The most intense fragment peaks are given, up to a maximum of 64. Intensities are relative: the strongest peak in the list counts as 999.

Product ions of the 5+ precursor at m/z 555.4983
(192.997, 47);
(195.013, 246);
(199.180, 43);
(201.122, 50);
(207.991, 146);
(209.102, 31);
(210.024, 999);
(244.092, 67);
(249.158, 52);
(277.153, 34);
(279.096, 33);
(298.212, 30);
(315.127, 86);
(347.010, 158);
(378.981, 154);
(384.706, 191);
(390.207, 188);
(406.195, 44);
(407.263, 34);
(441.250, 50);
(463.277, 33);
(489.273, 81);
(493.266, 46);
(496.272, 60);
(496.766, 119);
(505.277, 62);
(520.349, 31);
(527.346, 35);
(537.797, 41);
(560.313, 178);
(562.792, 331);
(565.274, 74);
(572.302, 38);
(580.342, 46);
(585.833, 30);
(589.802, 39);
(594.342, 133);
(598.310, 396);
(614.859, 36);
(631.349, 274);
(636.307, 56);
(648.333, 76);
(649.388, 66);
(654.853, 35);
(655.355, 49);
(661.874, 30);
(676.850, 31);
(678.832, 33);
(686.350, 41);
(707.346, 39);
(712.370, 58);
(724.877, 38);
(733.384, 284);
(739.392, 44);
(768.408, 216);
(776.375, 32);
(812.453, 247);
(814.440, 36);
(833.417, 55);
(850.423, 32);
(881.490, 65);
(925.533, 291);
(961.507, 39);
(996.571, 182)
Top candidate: GLKSGENFKLLYDLADQLHAAVGASR
Confidence in the match: almost certain
Modifications: none | Elemental formula: C123H197N35O38 | Monoisotopic mass: 2772.4559 Da | Precursor mass error: -0.3 ppm | Bond coverage: 18 of 25 | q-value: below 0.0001 | Measured neutral mass: 2772.455 Da
Explained peaks: 209.102 internal HA, 244.092 internal EN, 249.158 internal LY-CO, 277.153 internal LY, 279.096 internal YD, 315.127 internal ADQ, 384.706 y8++, 390.207 y4, 441.250 y9++, 489.273 y5, 496.272 y10-H2O++, 496.766 y10-NH3++, 505.277 y10++, 537.797 b10++, 560.313 y6, 562.792 y11++, 572.302 b6, 585.833 b11-NH3++, 589.802 y12-NH3++, 594.342 b11++, 598.310 y12++, 631.349 y7, 654.853 y13++, 655.355 y13++ M+1, 686.350 b7, 712.370 y14++, 724.877 b13-NH3++, 733.384 b13++, 768.408 y8, 814.440 b23+++, 833.417 b8, 881.490 y9, 961.507 b9

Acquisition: Species in the dataset: Homo sapiens and Mus musculus. The peptides come from proteins digested with trypsin. MS used: Q Exactive.